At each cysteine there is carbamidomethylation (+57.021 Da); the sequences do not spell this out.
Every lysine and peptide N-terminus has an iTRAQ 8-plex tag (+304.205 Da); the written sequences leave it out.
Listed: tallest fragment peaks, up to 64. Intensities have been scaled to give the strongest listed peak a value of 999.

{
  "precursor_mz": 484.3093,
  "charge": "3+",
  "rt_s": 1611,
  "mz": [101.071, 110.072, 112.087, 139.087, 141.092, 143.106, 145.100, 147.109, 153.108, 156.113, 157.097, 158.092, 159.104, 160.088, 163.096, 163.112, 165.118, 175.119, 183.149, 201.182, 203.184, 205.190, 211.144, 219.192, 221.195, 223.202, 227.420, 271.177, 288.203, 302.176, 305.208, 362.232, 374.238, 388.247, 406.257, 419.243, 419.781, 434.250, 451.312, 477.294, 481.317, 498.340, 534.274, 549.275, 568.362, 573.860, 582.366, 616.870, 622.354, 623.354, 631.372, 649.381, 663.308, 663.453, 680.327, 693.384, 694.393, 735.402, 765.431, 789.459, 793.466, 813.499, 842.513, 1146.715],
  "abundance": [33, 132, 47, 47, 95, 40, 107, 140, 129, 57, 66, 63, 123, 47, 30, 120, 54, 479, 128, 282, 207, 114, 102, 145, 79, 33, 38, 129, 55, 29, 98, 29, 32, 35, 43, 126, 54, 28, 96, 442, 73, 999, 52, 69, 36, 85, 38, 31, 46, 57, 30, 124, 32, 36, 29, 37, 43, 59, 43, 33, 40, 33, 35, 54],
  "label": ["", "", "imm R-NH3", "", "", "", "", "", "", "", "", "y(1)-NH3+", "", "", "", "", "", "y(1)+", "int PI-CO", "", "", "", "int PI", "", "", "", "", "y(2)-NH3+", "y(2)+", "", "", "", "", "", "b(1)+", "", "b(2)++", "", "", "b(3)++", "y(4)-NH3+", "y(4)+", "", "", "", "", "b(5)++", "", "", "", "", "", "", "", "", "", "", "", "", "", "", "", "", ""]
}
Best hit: TKDPIIR
Estimated confidence: more likely than not, 80%
Could also be: TKDPLLR [less likely, 15%]
Mass alone cannot separate the I and L versions.
Measured neutral mass: 1449.906 Da

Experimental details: This one is from Capra hircus. Experimental condition: strain: Anhui white goat; material: ovary; itraq mix: prepubertal and pubertal ovaries. Protease: trypsin. The peptides were measured on Q Exactive HF.